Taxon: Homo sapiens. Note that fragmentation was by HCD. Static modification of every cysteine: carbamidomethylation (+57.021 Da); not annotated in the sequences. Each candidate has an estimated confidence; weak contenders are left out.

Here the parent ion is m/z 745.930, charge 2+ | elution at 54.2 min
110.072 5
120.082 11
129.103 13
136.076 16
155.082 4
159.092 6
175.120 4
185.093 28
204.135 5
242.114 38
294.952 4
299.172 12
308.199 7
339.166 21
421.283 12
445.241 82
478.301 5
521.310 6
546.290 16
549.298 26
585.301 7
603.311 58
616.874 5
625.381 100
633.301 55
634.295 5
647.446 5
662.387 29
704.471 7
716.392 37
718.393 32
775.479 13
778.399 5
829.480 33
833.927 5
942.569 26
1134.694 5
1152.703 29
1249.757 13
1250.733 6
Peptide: (+42.01)-AAGPPLLLLGTPGSGK (secure)
Mods: acetylation on the N-terminus | Chemical formula: C68H115N17O20 | Calculated mass: 1489.8504 Da | Intensity explained: 73% | Backbone bonds with an ion: 10 of 15 | Protein match: ATPase SWSAP1 (SWSAP1, Q6NVH7) | Position in protein: 3-18
Peak annotations:
* 129.103 = y(1)-H2O
* 155.082 = internal GP
* 185.093 = b(2)
* 204.135 = y(2)
* 242.114 = b(3)
* 308.199 = internal PPL
* 339.166 = b(4)
* 421.283 = internal PPLL
* 445.241 = y(5)
* 546.290 = y(6)
* 585.301 = y(7)-H2O
* 603.311 = y(7)
* 616.874 = y(13)-NH3^2+
* 625.381 = y(13)^2+
* 662.387 = b(7)
* 716.392 = y(8)
* 775.479 = b(8)
* 829.480 = y(9)
* 942.569 = y(10)
* 1134.694 = y(12)-H2O
* 1152.703 = y(12)
* 1249.757 = y(13)